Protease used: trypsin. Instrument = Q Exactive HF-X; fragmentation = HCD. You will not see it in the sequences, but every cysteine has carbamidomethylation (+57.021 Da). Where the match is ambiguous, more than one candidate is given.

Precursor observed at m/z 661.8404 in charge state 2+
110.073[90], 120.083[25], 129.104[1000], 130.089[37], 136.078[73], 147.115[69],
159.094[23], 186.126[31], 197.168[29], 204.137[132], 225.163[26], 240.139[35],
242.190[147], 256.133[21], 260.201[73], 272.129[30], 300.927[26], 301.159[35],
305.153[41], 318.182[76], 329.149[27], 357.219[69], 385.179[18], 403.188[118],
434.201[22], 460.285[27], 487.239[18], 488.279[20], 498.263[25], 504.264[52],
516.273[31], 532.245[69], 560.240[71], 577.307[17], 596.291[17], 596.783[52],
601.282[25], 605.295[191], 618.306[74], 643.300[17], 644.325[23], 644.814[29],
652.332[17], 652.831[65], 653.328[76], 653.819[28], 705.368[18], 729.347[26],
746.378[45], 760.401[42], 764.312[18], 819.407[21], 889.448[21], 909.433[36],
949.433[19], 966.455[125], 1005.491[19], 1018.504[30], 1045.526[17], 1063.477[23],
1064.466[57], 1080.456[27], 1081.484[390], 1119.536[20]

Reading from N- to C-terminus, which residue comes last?
That is lysine (K).

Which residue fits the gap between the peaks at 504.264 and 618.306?
Difference 114.042, in line with asparagine (N) (residue mass 114.043).

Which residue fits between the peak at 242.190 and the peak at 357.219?
They sit 115.029 apart, and that matches aspartate (D) (residue mass 115.027).

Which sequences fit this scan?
{"LKDGYQNWNGK": "99%"}

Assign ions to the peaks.
147.115 -> y1, 204.137 -> y2, 318.182 -> y3, 504.264 -> y4, 618.306 -> y5, 909.433 -> y7, 966.455 -> y8, 1081.484 -> y9, 605.295 -> y10^2+, 242.190 -> b2, 357.219 -> b3, 577.307 -> b5, 705.368 -> b6, 819.407 -> b7, 1005.491 -> b8, 1119.536 -> b9, 129.104 -> y1-H2O, 130.089 -> y1-NH3, 186.126 -> y2-H2O, 301.159 -> y3-NH3, 487.239 -> y4-NH3, 601.282 -> y5-NH3, 729.347 -> y6-NH3, 949.433 -> y8-NH3, 1063.477 -> y9-H2O, 1064.466 -> y9-NH3, 532.245 -> y9-H2O^2+, 596.291 -> y10-H2O^2+, 596.783 -> y10-NH3^2+, 225.163 -> b2-NH3, 652.831 -> precursor-H2O^2+, 653.328 -> precursor-NH3^2+, 136.078 -> immonium Y, 159.094 -> immonium W

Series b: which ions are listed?
b2, b3, b5, b6, b7, b8 and b9.